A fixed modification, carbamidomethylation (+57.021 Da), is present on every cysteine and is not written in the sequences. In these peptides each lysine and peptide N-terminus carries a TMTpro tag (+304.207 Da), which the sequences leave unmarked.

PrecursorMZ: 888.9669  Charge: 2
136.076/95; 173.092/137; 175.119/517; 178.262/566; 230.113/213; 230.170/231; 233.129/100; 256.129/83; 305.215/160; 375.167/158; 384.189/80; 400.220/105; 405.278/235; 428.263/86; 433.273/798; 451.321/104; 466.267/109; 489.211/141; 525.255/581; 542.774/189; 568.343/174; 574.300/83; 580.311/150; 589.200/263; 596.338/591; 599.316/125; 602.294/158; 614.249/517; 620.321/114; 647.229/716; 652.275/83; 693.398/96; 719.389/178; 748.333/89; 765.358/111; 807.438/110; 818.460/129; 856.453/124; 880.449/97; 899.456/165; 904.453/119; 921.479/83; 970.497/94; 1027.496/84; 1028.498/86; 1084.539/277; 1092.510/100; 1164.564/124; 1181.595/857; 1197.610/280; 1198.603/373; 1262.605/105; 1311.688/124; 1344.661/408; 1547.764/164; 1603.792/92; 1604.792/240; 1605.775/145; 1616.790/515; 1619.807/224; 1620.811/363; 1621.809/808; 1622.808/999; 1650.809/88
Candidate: QYPYNNLYLER (very high, 99%)
Modifications: only the fixed ones; Formula: C76[13C]7H122N18[15N]2O23; Monoisotopic mass: 1775.9167 Da; Mass error: +1.4 ppm; Intensity explained: 38%; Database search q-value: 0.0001; Protein: NADH dehydrogenase [ubiquinone] 1 beta subcomplex subunit 8, mitochondrial (Ndufb8, Q9D6J5); Protein's organism: Mus musculus
Peak assignments: [(136.076, "Y immonium"), (175.119, "y1"), (305.215, "intact tag"), (375.167, "PYN internal"), (400.220, "y3-NH3"), (405.278, "a1"), (433.273, "b1"), (489.211, "PYNN internal"), (542.774, "y8^2"), (568.343, "a2"), (580.311, "y4"), (596.338, "b2"), (602.294, "PYNNL internal"), (765.358, "PYNNLY internal"), (807.438, "y6"), (856.453, "b4"), (880.449, "parent-NH3^2"), (904.453, "y7-NH3"), (921.479, "y7"), (970.497, "b5"), (1084.539, "b6"), (1164.564, "y9-NH3"), (1181.595, "y9"), (1344.661, "y10")]

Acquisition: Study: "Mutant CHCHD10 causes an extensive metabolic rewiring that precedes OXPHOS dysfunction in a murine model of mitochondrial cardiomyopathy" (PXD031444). The sample analysed here came from Mus musculus. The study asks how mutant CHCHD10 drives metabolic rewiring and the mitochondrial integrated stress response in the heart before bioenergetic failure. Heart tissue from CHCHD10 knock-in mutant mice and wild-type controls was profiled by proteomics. Conditions of this sample: material: heart. Enzymatic digestion was performed using trypsin. Recorded with HCD fragmentation (instrument: Orbitrap Fusion Lumos).